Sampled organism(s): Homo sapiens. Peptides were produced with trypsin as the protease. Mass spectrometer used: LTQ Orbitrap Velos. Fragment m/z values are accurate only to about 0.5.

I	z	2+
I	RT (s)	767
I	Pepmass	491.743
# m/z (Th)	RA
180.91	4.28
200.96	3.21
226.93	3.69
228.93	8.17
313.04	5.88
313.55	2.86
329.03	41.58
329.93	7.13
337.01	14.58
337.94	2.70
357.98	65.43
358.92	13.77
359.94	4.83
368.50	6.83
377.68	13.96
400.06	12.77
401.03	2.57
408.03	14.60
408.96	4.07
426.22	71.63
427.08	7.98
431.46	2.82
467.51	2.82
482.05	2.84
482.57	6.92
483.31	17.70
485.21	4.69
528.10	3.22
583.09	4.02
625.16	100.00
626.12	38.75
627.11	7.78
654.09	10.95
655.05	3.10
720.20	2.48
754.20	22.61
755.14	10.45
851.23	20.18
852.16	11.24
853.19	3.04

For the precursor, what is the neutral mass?
981.471 Da; that is (m/z − 1.00728) times 2.

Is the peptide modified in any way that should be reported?
None.

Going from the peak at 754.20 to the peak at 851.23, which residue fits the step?
With a residue mass of 97.05, proline (P) matches the gap of 97.03.

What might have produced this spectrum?
1. MPEPQAPGR, probability 99%

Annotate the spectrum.
200.96	a2
228.93	b2
313.04	y6(2+)
329.03	y3
357.98	b3
358.92	b3 iso1
377.68	y7(2+)
400.06	y4
401.03	y4 iso1
426.22	y8(2+)
482.57	precursor-18(2+)
528.10	y5
583.09	b5
625.16	y6
626.12	y6 iso1
654.09	b6
655.05	b6 iso1
754.20	y7
755.14	y7 iso1
851.23	y8
852.16	y8 iso1